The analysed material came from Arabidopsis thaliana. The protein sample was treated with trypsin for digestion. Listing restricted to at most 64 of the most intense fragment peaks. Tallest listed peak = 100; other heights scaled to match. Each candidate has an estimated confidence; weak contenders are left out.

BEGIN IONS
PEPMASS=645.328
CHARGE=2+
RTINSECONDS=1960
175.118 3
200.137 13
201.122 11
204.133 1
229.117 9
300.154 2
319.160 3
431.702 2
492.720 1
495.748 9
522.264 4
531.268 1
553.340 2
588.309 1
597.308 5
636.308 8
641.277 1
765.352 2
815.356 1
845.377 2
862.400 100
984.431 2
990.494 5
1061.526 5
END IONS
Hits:
#1 DLAKPENPYSR - 99%
Modifications: none | Chemical formula: C56H88N16O19 | Calculated monoisotopic mass: 1288.6412 Da | Matched intensity: 92% | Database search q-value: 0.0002 | Protein match: Protein OXIDATIVE STRESS 3 LIKE 1 (O3L1, Q9C593)
Peak assignments:
- 175.118: y1
- 200.137: int(AK)
- 201.122: a2
- 229.117: b2
- 300.154: b3
- 319.160: b6-NH3^2+
- 431.702: y7^2+
- 495.748: y8^2+
- 522.264: y4
- 531.268: y9^2+
- 636.308: y5
- 765.352: y6
- 845.377: y7-NH3
- 862.400: y7
- 990.494: y8
- 1061.526: y9